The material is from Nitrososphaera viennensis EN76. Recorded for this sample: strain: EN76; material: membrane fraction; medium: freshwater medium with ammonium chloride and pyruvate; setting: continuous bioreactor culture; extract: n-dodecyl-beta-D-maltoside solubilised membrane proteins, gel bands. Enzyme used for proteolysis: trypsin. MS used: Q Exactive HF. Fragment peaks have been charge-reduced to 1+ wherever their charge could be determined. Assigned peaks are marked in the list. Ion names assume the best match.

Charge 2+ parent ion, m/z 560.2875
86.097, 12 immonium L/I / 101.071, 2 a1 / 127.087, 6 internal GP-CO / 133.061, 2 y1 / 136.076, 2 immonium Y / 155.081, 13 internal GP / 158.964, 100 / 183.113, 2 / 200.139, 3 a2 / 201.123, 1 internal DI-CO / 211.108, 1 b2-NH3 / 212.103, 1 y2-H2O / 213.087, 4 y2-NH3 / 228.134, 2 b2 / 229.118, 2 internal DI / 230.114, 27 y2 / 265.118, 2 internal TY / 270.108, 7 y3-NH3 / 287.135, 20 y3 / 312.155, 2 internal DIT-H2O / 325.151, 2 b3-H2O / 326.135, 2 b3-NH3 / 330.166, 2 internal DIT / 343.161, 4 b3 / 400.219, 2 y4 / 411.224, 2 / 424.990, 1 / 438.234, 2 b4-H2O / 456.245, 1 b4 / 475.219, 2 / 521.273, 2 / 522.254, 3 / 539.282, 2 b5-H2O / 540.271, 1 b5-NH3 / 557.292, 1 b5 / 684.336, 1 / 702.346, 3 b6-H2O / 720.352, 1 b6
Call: QVDITYIGPN
Chance of being right: 99%
Error: -0.3 ppm | Matched intensity: 54% | Backbone bonds with an ion: 8 of 9 | Protein match: ABC uptake transporter, substrate-binding protein (NVIE_024150, A0A060HND3) | Residues: 105-114 | Organism: Nitrososphaera viennensis